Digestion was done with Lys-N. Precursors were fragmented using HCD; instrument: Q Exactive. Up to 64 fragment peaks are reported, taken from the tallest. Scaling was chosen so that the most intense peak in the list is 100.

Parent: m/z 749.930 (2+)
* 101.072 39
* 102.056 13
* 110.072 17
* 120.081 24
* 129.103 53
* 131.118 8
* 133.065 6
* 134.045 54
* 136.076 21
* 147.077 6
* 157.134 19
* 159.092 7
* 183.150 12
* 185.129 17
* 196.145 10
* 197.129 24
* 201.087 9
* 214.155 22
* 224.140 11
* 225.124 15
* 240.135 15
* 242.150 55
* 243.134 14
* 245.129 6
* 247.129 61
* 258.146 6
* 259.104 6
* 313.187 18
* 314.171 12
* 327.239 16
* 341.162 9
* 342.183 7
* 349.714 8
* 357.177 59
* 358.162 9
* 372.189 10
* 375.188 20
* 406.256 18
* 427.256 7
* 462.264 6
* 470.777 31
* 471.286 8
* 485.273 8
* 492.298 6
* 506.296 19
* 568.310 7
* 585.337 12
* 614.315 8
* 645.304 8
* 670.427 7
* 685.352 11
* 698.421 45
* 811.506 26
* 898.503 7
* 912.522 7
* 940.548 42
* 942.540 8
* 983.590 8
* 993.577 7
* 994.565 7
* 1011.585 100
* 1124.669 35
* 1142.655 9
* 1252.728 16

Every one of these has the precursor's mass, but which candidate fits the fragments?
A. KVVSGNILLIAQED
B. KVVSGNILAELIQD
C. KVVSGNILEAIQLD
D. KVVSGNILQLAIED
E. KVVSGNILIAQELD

Answer: C, KVVSGNILEAIQLD. Ion types: b and y; matched: 8 for A, 12 for B, 15 for C, 8 for D and 10 for E.

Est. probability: 99%
Ion assignments: b10 (1011.585), y2 (247.129), y3-H2O (357.177), internal IQ (242.150), y1 (134.045), b7 (698.421), b9 (940.548), immonium Q (101.072), b11 (1124.669), b9²⁺ (470.777), b8 (811.506), internal IQ-CO (214.155), y3 (375.188), internal AI-CO (157.134), b10²⁺ (506.296), internal AIQ (313.187), b8²⁺ (406.256), internal AI (185.129), b12 (1252.728), b3 (327.239), internal LE-H2O (225.124), internal LE (243.134), immonium E (102.056), b6 (585.337), internal LEA (314.171), internal SGNI (372.189), internal EA (201.087), y3-NH3 (358.162), b7²⁺ (349.714), a10 (983.590), b10-NH3 (994.565), a7 (670.427), b10-H2O (993.577), b6-NH3 (568.310), internal ILEA (427.256), internal SGN (259.104), b9-NH3²⁺ (462.264)